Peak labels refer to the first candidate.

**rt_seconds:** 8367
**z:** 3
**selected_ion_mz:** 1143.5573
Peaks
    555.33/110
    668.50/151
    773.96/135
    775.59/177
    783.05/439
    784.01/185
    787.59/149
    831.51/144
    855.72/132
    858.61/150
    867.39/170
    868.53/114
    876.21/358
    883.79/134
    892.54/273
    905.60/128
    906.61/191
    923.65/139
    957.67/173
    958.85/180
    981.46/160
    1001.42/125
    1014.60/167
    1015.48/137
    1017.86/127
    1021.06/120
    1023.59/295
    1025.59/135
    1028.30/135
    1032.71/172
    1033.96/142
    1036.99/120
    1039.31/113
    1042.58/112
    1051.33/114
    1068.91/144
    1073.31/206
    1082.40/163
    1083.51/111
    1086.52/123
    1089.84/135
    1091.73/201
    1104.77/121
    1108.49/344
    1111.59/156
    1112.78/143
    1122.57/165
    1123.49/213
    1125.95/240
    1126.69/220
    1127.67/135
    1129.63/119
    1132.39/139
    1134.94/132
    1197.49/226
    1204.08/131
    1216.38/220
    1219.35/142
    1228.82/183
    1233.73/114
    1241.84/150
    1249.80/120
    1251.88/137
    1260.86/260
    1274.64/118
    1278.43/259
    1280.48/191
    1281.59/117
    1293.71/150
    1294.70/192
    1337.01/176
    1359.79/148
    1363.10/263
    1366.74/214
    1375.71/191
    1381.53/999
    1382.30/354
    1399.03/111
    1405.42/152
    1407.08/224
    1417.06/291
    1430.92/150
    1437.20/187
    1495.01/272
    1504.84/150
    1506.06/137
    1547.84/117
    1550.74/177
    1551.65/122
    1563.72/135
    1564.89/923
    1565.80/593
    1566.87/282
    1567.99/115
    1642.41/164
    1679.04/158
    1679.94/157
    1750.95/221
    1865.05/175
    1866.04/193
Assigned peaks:
668.50	b6
783.05	y14++
876.21	y15++
892.54	y8
905.60	b9-H2O
906.61	b9-NH3
923.65	b9
957.67	y16++
1023.59	y9
1089.84	b20++
1122.57	y10
1132.39	y19++
1233.73	y11-H2O
1366.74	y12
1381.53	y25++
1547.84	y14-NH3
1564.89	y14
1565.80	y14 M+1
1750.95	y15
1865.05	b17
1866.04	b17 M+1
Best candidate: IKNQLAPGTEGGFTTYWPTN(+0.98)EVMPIFDAAMK
Probability: 98%
Chemical formula: C156H234N36O47S2; Monoisotopic mass: 3427.6469 Da; Precursor error: +0.9 ppm; Matched intensity: 32%; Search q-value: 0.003; Protein match: Aconitate hydratase A (acnA, P63433); Species: Staphylococcus aureus; Order not fixed by the main ion series: I1-A6, P7-T9, E10-G12, F13-T15, P18-T19, P24-K31

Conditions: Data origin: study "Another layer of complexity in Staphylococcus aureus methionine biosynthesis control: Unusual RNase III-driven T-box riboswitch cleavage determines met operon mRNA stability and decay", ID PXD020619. Species sampled: Staphylococcus aureus subsp. aureus str. Newman. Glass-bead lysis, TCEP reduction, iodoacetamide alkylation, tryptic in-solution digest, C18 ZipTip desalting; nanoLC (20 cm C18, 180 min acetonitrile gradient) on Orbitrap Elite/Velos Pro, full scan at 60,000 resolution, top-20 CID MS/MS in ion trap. Sample conditions: strain: Newman; material: cells; medium: chemically defined medium without methionine; treatment: methionine addition after methionine deprivation; dose: 10 mM methionine; time: 240 min after methionine addition; method: Orbitrap Elite, label-free. For digestion, trypsin was used. Peptides were fragmented with CID. The fragment scans are low resolution (about ±0.5 m/z).